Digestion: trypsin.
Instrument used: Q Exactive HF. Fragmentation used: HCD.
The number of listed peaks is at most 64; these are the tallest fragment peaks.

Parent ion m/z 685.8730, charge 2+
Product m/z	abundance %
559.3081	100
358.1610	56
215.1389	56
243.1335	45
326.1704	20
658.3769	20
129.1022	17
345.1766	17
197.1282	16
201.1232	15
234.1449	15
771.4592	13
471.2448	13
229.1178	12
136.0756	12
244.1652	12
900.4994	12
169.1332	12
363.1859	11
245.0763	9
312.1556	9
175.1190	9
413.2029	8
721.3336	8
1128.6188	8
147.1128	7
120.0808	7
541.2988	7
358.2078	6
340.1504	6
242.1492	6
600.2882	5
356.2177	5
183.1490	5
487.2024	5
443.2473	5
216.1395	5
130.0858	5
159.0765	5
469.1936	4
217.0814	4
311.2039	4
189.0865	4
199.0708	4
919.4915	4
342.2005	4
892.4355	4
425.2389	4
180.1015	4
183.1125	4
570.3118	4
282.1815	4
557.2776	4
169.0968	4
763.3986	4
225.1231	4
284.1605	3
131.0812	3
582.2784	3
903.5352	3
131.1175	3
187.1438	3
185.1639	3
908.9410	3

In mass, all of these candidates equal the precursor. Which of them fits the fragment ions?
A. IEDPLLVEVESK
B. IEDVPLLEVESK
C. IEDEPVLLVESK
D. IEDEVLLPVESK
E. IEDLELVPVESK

Answer: E, IEDLELVPVESK.

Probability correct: 0.99
Annotated peaks:
147.11 y1+
234.14 y2+
363.19 y3+
559.31 y5+
658.38 y6+
771.46 y7+
900.50 y8+
1128.62 y10+
243.13 b2+
358.16 b3+
471.24 b4+
600.29 b5+
129.10 y1-H2O+
130.09 y1-NH3+
345.18 y3-H2O+
541.30 y5-H2O+
225.12 b2-H2O+
340.15 b3-H2O+
582.28 b5-H2O+
215.14 a2+
443.25 a4+
169.13 internal VP-CO
189.09 internal ES-CO
197.13 internal VP
199.07 internal ES-H2O
201.12 internal DL-CO
217.08 internal ES
229.12 internal DL
245.08 internal ED
326.17 internal PVE
342.20 internal ELV
356.22 internal LEL
413.20 internal PVES
425.24 internal VPVE
487.20 internal EDLE